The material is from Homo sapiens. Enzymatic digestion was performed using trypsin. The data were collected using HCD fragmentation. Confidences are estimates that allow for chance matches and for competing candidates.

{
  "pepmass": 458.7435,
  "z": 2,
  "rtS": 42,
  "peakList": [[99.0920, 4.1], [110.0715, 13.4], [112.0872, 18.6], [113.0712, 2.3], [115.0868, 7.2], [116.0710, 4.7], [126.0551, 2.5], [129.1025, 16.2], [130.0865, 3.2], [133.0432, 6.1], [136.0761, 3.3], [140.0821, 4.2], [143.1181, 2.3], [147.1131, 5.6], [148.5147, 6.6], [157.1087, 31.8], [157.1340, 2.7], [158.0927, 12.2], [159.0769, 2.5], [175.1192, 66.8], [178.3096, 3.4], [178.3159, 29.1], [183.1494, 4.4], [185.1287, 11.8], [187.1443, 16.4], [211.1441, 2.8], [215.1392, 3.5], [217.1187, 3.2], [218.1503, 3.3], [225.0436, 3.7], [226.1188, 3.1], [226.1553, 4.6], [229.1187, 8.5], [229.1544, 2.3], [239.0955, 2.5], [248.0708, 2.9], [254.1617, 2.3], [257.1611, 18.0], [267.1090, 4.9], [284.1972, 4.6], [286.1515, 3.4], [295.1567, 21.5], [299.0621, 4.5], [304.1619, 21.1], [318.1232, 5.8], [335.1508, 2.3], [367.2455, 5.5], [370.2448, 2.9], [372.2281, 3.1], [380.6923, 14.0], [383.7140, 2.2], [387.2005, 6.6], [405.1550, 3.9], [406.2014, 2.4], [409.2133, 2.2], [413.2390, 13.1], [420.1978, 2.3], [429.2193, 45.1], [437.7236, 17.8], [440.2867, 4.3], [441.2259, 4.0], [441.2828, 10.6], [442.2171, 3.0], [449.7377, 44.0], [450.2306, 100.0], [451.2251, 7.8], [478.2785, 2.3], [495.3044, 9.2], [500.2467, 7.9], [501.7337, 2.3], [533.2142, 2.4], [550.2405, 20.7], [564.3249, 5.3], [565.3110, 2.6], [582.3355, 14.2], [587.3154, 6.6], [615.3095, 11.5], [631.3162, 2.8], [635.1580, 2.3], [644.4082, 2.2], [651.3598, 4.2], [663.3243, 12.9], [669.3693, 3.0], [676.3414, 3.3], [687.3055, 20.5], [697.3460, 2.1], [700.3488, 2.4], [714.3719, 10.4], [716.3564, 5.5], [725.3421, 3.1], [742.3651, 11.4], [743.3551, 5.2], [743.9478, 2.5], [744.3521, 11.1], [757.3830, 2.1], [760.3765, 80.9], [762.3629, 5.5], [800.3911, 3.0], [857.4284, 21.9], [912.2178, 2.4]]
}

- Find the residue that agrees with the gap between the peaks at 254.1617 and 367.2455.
  For a gap of 113.0838, the match is leucine or isoleucine (L/I), with residue mass 113.0841.

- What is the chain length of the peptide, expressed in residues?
  Residue count: 8.

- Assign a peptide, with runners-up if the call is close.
  RPIGASC(cam)R [99%]

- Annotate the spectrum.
  * 112.0872 = imm(R-NH3)
* 133.0432 = imm(C(cam))
* 157.1087 = y(1)-H2O+
* 158.0927 = y(1)-NH3+
* 159.0769 = int AS
* 175.1192 = y(1)+
* 183.1494 = int PI-CO
* 211.1441 = int PI
* 248.0708 = int SC(cam)
* 254.1617 = b(2)+
* 267.1090 = y(5)-NH3++
* 318.1232 = y(2)-NH3+
* 335.1508 = y(2)+
* 367.2455 = b(3)+
* 380.6923 = y(7)++
* 405.1550 = y(3)-NH3+
* 449.7377 = precursor-H2O++
* 450.2306 = precursor-NH3++
* 478.2785 = b(5)-NH3+
* 495.3044 = b(5)+
* 533.2142 = y(5)-NH3+
* 550.2405 = y(5)+
* 564.3249 = b(6)-H2O+
* 565.3110 = b(6)-NH3+
* 582.3355 = b(6)+
* 663.3243 = y(6)+
* 714.3719 = a(7)+
* 725.3421 = b(7)-NH3+
* 742.3651 = b(7)+
* 743.3551 = y(7)-NH3+
* 760.3765 = y(7)+

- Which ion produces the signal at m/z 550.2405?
  Ion y(5)+ is the peak at m/z 550.2405: the last 5 residues (GASCR), charge 1+.

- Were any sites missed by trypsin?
  No missed sites.

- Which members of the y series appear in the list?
  y1, y2, y5, y6 and y7.